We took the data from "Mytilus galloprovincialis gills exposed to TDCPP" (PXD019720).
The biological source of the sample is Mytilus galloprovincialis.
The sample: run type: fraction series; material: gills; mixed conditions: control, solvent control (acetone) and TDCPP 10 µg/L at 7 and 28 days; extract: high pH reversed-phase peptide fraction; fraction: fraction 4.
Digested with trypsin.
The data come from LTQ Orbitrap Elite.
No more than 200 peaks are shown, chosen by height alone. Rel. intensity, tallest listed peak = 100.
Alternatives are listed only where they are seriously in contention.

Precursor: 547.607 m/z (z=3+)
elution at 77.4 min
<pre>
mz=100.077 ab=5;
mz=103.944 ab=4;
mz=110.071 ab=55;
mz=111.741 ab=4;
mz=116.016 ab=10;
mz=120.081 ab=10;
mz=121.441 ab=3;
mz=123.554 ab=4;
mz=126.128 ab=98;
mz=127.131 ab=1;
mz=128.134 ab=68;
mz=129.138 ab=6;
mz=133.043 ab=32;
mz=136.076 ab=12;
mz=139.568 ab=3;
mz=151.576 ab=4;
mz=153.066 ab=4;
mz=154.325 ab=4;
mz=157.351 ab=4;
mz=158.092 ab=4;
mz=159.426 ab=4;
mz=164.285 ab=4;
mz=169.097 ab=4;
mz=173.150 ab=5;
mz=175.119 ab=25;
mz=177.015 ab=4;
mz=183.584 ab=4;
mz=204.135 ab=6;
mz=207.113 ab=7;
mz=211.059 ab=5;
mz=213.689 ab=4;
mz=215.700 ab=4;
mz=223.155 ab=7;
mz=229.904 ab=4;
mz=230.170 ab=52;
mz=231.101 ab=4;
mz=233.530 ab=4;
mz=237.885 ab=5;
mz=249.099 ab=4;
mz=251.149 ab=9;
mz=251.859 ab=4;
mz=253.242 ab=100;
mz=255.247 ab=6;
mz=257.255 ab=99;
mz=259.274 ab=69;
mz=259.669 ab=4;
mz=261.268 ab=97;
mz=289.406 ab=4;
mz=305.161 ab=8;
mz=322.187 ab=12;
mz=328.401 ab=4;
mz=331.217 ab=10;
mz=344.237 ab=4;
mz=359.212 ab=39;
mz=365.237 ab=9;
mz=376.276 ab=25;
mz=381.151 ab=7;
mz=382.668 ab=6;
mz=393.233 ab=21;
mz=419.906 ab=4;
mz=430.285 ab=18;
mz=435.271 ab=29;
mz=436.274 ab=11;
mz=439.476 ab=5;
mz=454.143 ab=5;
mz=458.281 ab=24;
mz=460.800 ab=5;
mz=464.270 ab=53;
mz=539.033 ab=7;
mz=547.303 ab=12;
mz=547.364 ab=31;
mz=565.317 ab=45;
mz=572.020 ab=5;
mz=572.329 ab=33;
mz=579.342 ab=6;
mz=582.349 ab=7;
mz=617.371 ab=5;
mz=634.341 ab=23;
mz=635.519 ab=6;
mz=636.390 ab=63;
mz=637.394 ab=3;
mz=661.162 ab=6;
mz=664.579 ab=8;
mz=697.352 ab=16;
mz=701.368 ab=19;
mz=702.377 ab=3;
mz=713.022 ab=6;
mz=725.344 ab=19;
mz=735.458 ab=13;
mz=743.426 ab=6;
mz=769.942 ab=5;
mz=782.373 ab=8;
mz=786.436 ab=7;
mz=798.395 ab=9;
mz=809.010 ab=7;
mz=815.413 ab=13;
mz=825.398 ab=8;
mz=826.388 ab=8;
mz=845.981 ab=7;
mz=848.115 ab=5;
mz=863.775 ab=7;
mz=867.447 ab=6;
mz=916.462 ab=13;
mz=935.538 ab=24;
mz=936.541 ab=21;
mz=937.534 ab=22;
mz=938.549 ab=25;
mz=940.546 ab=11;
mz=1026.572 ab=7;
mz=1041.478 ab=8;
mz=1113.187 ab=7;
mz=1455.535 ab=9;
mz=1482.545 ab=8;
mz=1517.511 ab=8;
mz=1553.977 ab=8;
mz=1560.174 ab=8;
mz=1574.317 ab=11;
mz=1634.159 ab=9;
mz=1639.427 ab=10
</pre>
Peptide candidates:
#1 (+229.16)-YATC(+57.02)TNEHLFR 0.99
Modifications: a TMT 6/10/11-plex tag on the N-terminus and carbamidomethylation on C4
Chemical formula: C69[13C]4H110N19[15N]O21S
Bonds covered: 10 of 10
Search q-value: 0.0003
Source protein: Uncharacterized protein (MGAL_10B091031, A0A8B6BW23)
Position in protein: 57-67
Organism: Mytilus galloprovincialis
Observed mass: 1639.799 Da
Stretches of unproven order: none
Peak labels: 175.12 is y1, 322.19 is y2, 435.27 is y3, 572.33 is y4, 701.37 is y5, 815.41 is y6, 916.46 is y7, 393.23 is b1, 464.27 is b2, 565.32 is b3, 725.34 is b4, 826.39 is b5, 158.09 is y1-NH3, 305.16 is y2-NH3, 798.40 is y6-NH3, 365.24 is a1, 697.35 is a4, 381.15 is internal NEH, 110.07 is imm H, 120.08 is imm F, 133.04 is imm C(cam), 136.08 is imm Y, 230.17 is cleaved tag, 126.13 is reporter, 127.13 is reporter, 128.13 is reporter, 129.14 is reporter, 436.27 is y3 iso1, 702.38 is y5 iso1